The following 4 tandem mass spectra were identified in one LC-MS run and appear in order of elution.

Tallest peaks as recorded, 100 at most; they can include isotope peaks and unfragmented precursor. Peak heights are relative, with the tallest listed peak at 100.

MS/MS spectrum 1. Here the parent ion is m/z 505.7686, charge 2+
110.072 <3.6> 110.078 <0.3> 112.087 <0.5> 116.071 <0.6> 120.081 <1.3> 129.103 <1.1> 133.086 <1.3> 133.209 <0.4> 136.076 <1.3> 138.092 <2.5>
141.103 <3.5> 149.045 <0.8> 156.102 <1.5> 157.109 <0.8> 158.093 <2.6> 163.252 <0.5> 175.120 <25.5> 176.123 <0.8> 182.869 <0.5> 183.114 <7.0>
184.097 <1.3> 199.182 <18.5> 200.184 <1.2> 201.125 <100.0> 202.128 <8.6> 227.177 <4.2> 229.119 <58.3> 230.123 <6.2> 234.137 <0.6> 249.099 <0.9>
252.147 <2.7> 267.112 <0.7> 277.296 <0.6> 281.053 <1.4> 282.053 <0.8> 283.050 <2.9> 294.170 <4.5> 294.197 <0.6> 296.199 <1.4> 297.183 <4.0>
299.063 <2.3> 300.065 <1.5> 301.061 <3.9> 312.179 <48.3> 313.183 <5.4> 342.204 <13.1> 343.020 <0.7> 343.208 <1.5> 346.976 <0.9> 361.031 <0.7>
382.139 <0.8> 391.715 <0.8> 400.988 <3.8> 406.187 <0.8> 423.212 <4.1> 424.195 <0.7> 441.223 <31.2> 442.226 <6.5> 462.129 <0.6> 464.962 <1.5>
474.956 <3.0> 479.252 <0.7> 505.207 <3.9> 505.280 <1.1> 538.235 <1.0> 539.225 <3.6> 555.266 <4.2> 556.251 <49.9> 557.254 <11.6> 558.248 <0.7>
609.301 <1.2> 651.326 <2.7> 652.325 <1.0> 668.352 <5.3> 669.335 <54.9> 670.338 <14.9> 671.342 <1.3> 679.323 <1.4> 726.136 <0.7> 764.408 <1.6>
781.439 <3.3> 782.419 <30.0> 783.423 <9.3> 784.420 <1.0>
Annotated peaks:
y1	175.120
y2	312.179
y3	441.223
y4	556.251
y5	669.335
y6	782.419
y6 2+	391.715
b2	229.119
b3	342.204
y1-H2O	157.109
y1-NH3	158.093
y2-H2O	294.170
y3-H2O	423.212
y3-NH3	424.195
y4-H2O	538.235
y4-NH3	539.225
y5-H2O	651.326
y6-H2O	764.408
a2	201.125
internal LL-CO	199.182
internal LL	227.177
internal EH-H2O	249.099
internal EH	267.112
internal N(+0.98)EH	382.139
imm. H	110.072
imm. R-NH3	112.087
y1 isotope	176.123
internal LL-CO isotope	200.184
a2 isotope	202.128
b2 isotope	230.123
y2 isotope	313.183
b3 isotope	343.208
y3 isotope	442.226
y4 isotope	557.254
y5-H2O isotope	652.325
y5 isotope	670.338
y5 2nd isotope	671.342
y6 isotope	783.423
y6 2nd isotope	784.420
Putative peptide: DLLIN(+0.98)EHR
Assignment confidence: secure
From protein: 5'-nucleotidase domain-containing protein 3 (NT5DC3, Q86UY8)
Observed mass: 1009.523 Da

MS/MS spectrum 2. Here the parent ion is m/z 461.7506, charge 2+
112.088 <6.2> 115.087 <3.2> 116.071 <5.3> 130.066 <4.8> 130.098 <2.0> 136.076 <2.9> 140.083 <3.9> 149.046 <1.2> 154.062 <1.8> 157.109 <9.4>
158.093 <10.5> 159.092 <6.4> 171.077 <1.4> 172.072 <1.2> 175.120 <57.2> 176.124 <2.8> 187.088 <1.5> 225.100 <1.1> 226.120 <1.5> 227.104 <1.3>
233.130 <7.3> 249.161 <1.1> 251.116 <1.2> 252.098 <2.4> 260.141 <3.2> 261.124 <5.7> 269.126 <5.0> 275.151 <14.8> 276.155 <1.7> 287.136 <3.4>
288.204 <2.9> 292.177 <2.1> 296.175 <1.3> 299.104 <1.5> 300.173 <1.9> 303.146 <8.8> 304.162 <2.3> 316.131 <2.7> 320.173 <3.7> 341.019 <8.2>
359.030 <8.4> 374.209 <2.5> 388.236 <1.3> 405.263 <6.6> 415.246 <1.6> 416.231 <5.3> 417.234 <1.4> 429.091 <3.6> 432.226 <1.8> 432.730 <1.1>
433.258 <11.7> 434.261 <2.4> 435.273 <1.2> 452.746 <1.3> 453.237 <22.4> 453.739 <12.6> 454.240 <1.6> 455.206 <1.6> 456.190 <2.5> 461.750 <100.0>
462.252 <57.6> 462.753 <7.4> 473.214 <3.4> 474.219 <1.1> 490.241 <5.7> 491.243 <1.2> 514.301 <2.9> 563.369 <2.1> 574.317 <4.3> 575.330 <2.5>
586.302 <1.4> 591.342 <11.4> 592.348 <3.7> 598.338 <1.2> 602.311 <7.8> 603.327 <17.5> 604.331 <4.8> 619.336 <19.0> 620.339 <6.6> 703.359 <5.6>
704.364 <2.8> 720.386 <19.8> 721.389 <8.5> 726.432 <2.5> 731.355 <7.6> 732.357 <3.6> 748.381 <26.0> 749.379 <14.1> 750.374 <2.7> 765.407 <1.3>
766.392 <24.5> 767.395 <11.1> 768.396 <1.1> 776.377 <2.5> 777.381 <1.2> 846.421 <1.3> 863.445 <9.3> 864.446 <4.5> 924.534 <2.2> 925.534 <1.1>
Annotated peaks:
y1	175.120
y2	304.162
y3	490.241
y4	603.327
y5	766.392
b2	320.173
b3	433.258
b4	619.336
b5	748.381
y1-H2O	157.109
y1-NH3	158.093
y2-NH3	287.136
y3-NH3	473.214
y4-NH3	586.302
b2-NH3	303.146
b3-H2O	415.246
b3-NH3	416.231
b4-NH3	602.311
b5-NH3	731.355
a2	292.177
a3	405.263
a4	591.342
a5	720.386
precursor-H2O 2+	452.746
precursor-NH3 2+	453.237
precursor 2+	461.750
internal LW	300.173
internal WE	316.131
imm. R-NH3	112.088
imm. Y	136.076
imm. W	159.092
y1 isotope	176.124
b3-NH3 isotope	417.234
b3 isotope	434.261
precursor-NH3 2+ isotope	453.739
precursor-NH3 2+ 2nd isotope	454.240
precursor 2+ isotope	462.252
precursor 2+ 2nd isotope	462.753
y3-NH3 isotope	474.219
y3 isotope	491.243
a4 isotope	592.348
y4 isotope	604.331
b4 isotope	620.339
a5 isotope	721.389
b5-NH3 isotope	732.357
b5 isotope	749.379
y5 isotope	767.395
y5 2nd isotope	768.396
Putative peptide: RYLWER
Assignment confidence: secure
Observed mass: 921.487 Da

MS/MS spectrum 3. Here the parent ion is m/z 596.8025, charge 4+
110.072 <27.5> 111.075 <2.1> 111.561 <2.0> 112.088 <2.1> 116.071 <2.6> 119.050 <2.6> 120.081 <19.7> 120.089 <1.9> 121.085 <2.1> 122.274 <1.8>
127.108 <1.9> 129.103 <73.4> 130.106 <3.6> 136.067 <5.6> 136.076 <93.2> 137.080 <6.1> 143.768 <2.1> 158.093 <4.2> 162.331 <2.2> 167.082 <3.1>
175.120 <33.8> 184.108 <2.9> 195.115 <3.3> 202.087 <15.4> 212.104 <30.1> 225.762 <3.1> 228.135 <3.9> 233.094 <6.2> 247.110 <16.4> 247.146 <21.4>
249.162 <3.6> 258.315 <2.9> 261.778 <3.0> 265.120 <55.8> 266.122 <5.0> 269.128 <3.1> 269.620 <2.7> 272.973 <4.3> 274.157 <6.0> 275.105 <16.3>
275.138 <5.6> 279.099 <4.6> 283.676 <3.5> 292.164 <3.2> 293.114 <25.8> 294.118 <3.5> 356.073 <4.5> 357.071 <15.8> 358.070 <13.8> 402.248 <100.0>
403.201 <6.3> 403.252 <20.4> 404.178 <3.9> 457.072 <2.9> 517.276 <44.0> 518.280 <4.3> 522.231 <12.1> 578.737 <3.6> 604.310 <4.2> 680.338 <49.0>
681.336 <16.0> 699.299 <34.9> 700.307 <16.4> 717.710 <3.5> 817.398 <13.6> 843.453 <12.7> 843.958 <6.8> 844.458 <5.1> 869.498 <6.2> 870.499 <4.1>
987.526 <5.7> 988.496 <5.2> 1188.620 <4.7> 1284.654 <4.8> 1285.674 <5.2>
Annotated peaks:
y1	175.120
y3	402.248
y4	517.276
y5	680.338
y6	817.398
y14 2+	843.453
b2	292.164
b5	699.299
y1-NH3	158.093
b2-H2O	274.157
b2-NH3	275.138
b3-H2O	403.201
b3-NH3	404.178
internal PN-CO	184.108
internal PN	212.104
internal VQ	228.135
internal YE-CO	265.120
internal YE-H2O	275.105
internal YD	279.099
internal YE	293.114
imm. H	110.072
imm. R-NH3	112.088
imm. F	120.081
imm. Y	136.076
imm. H isotope	111.075
imm. F isotope	121.085
imm. Y isotope	137.080
internal YE-CO isotope	266.122
internal YE isotope	294.118
y3 isotope	403.252
y4 isotope	518.280
y5 isotope	681.336
b5 isotope	700.307
y14 2+ isotope	843.958
y14 2+ 2nd isotope	844.458
Putative peptide: KYEYDPNFAIRGLHYDVQR
Assignment confidence: probable
From protein: 5'-nucleotidase domain-containing protein 3 (NT5DC3, Q86UY8)
Observed mass: 2383.181 Da

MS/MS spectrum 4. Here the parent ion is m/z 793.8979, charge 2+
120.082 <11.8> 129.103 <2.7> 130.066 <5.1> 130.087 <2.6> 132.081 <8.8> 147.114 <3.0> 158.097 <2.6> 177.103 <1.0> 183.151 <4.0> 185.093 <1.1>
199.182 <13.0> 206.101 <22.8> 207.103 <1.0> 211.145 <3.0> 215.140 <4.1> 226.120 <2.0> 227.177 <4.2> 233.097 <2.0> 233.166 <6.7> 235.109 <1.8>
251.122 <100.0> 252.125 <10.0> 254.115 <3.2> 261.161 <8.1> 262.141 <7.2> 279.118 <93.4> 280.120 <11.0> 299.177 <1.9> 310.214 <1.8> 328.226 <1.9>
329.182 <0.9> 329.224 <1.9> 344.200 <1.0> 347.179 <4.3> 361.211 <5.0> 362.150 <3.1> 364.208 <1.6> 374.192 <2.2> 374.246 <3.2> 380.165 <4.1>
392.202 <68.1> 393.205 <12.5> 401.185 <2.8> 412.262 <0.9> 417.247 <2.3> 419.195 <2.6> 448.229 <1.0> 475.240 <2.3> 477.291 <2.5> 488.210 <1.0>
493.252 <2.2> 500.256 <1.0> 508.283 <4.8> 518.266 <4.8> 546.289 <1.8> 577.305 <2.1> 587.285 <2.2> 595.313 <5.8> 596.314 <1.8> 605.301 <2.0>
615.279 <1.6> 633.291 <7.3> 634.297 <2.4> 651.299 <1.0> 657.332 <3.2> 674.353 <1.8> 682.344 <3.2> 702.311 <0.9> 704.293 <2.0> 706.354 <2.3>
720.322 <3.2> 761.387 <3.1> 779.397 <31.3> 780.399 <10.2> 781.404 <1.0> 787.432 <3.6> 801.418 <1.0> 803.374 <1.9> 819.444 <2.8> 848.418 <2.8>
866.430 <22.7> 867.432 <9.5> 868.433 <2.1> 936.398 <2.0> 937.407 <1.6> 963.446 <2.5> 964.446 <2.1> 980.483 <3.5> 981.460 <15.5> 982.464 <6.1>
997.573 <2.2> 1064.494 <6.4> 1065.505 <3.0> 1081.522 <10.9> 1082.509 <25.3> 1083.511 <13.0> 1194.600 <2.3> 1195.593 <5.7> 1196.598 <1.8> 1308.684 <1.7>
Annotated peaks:
y1	147.114
y2	262.141
y3	361.211
y4	508.283
y5	595.313
y6	682.344
y7	779.397
y8	866.430
y9	981.460
y10	1082.509
y11	1195.593
y12	1308.684
b2	279.118
b3	392.202
y1-H2O	129.103
y1-NH3	130.087
y5-H2O	577.305
y7-H2O	761.387
y8-H2O	848.418
y9-H2O	963.446
y10-H2O	1064.494
b3-H2O	374.192
a2	251.122
a3	364.208
internal SP	185.093
internal LI-CO	199.182
internal IT	215.140
internal LI	227.177
internal FL-CO	233.166
internal SF	235.109
internal FL	261.161
internal LIT-H2O	310.214
internal LIT	328.226
internal FLI	374.246
internal PSSF	419.195
internal PSSFV	518.266
internal PSSFVD	633.291
imm. F	120.082
a2 isotope	252.125
b2 isotope	280.120
b3 isotope	393.205
y5 isotope	596.314
internal PSSFVD isotope	634.297
y7 isotope	780.399
y7 2nd isotope	781.404
y8 isotope	867.432
y8 2nd isotope	868.433
y9-H2O isotope	964.446
y9 isotope	982.464
y10-H2O isotope	1065.505
y10 isotope	1083.511
y11 isotope	1196.598
Putative peptide: MFLITN(+0.98)SPSSFVDK
Assignment confidence: secure
From protein: 5'-nucleotidase domain-containing protein 3 (NT5DC3, Q86UY8)
Observed mass: 1585.781 Da

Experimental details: The sample is from Homo sapiens. Proteolysis: trypsin. Fragmentation was carried out by HCD.